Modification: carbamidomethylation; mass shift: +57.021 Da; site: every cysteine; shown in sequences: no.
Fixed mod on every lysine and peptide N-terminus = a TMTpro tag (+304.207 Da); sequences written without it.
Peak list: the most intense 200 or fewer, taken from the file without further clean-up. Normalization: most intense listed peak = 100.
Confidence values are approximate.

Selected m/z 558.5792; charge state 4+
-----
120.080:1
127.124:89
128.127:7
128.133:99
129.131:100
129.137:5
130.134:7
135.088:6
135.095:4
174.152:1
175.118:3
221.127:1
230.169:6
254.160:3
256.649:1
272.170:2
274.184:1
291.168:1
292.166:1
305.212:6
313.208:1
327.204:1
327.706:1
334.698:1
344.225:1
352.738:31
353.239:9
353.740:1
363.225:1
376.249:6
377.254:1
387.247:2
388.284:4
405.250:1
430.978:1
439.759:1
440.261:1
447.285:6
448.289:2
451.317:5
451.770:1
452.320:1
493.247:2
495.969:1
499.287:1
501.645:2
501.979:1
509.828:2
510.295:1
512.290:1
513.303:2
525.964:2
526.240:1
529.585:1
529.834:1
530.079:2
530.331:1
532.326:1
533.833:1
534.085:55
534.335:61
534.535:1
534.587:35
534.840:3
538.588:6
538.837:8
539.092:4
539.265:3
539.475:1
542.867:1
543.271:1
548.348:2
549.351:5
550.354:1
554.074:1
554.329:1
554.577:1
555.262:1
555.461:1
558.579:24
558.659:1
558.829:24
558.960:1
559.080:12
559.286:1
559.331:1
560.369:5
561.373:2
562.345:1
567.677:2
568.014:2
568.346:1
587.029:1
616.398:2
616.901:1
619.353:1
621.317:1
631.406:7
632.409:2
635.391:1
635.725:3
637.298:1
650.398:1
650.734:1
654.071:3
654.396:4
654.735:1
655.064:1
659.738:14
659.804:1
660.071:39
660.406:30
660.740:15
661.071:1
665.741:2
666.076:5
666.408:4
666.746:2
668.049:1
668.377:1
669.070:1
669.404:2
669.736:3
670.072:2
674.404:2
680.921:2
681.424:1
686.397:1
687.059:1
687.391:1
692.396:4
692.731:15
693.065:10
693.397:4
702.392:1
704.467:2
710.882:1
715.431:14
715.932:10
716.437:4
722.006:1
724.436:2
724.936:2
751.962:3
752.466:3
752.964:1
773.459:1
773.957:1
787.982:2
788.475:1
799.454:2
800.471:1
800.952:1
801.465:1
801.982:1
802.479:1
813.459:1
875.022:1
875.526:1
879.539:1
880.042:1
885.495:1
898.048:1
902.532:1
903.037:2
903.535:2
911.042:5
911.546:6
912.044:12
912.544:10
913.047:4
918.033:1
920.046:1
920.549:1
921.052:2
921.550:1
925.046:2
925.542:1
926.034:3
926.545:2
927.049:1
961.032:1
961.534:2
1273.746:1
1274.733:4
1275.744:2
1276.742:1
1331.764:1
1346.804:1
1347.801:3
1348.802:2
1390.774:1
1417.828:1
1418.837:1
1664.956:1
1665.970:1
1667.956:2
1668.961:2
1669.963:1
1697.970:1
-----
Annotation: 451.317 is y1, 704.467 is y3, 352.738 is y3(2+), 800.952 is y8(2+), 619.353 is y11(3+), 376.249 is b1, 447.285 is b2, 560.369 is b3, 631.406 is b4, 616.398 is b7(2+), 680.921 is b8(2+), 344.225 is y3-NH3(2+), 387.247 is y4-H3PO4(2+), 902.532 is y5-H3PO4, 451.770 is y5-H3PO4(2+), 751.962 is y8-H3PO4(2+), 879.539 is y11-H3PO4(2+), 715.431 is b9-H3PO4(2+), 534.085 is p-H3PO4(4+), 554.074 is p-H2O(4+), 558.579 is p(4+), 305.212 is intact tag, 127.124 is reporter ion, 128.127 is reporter ion, 128.133 is reporter ion, 129.131 is reporter ion, 129.137 is reporter ion, 130.134 is reporter ion, 353.239 is y3(2+) isotope, 353.740 is y3(2+) 2nd isotope, 377.254 is b1 isotope, 448.289 is b2 isotope, 452.320 is y1 isotope, 534.335 is p-H3PO4(4+) isotope, 534.587 is p-H3PO4(4+) 2nd isotope, 534.840 is p-H3PO4(4+) 3rd isotope, 554.329 is p-H2O(4+) isotope, 554.577 is p-H2O(4+) 2nd isotope, 558.829 is p(4+) isotope, 559.080 is p(4+) 2nd isotope, 559.331 is p(4+) 3rd isotope, 561.373 is b3 isotope, 616.901 is b7(2+) isotope, 632.409 is b4 isotope, 681.424 is b8(2+) isotope, 715.932 is b9-H3PO4(2+) isotope, 716.437 is b9-H3PO4(2+) 2nd isotope, 752.466 is y8-H3PO4(2+) isotope, 752.964 is y8-H3PO4(2+) 2nd isotope, 880.042 is y11-H3PO4(2+) isotope
Match: AALAPAKES(ph)PRK
Confidence: 99%
PTMs: phosphorylation on S9
Molecular formula: C78[13C]21H171N20[15N]6O28P
Monoisotopic mass: 2230.3020 Da
Precursor error: -6.4 ppm
Explained intensity: 62%
Cleavages seen: 8 of 11
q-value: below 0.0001
Protein match: Treacle protein (TCOF1, Q13428)
Protein positions: 898-909
Species: Homo sapiens
Order not shown by the fragments: P5-K7, P10-R11

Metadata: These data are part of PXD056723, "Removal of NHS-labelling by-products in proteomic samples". Species in the dataset: Homo sapiens and Bos taurus. Sample conditions: strain: Expi293; material: cell line tryptic peptides; treatment: pooled quench conditions; extract: phosphopeptide enriched (Zr IMAC); pooled channels: Tris, hydroxylamine, methylamine quench. Proteolysis was carried out with trypsin. Precursors were fragmented using HCD; instrument: Orbitrap Ascend.